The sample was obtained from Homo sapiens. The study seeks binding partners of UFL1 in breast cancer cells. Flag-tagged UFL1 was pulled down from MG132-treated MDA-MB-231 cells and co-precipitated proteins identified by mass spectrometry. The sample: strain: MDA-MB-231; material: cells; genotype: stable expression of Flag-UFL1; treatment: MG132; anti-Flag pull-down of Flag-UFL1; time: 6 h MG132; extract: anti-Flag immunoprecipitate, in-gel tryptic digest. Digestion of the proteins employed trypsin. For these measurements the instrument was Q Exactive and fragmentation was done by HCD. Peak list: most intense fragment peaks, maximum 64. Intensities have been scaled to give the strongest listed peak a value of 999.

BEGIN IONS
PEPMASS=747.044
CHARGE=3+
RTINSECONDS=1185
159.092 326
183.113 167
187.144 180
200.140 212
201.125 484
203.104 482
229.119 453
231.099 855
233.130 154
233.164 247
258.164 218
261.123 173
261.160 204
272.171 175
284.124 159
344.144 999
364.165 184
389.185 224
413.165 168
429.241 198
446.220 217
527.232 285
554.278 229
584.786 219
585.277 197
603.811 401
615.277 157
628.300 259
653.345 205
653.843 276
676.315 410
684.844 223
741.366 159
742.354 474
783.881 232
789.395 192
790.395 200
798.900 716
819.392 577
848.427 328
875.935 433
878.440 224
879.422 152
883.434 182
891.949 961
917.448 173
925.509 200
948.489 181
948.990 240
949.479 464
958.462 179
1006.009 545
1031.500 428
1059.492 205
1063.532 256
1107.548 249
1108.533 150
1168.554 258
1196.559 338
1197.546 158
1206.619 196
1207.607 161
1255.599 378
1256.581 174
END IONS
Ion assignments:
272.17 → y2 +PR
446.22 → y3 +C(+71.04)
676.32 → y5 +TE
789.40 → y6 +L
917.45 → y7 +Q
1031.50 → y8 +N
1168.55 → y9 +H
584.79 → y9^2
1255.60 → y10 +S
628.30 → y10^2
684.84 → y11^2 +L
742.35 → y12^2 +D
798.90 → y13^2 +L
848.43 → y14^2 +V
891.95 → y15^2 +S
948.49 → y16^2 +L
1006.01 → y17^2 +D
1063.53 → y18^2 +D
229.12 → b2 +LD
344.14 → b3 +D
790.40 → y13-NH3^2
883.43 → y15-NH3^2
201.13 → a2
741.37 → p-NH3^3
203.10 → int(TE-CO)
231.10 → int(TE)
948.99 → y16^2 13C
Candidates:
#1 LDDLSVLDLSHNQLTEC(+71.04)PR	0.90
Modifications: propionamide on C17; Formula: C94H155N27O34S; Calculated monoisotopic mass: 2238.0950 Da; Share of listed intensity explained: 55%; Protein: Protein flightless-1 homolog (FLII, Q13045); Organism: Homo sapiens; Observed mass: 2238.110 Da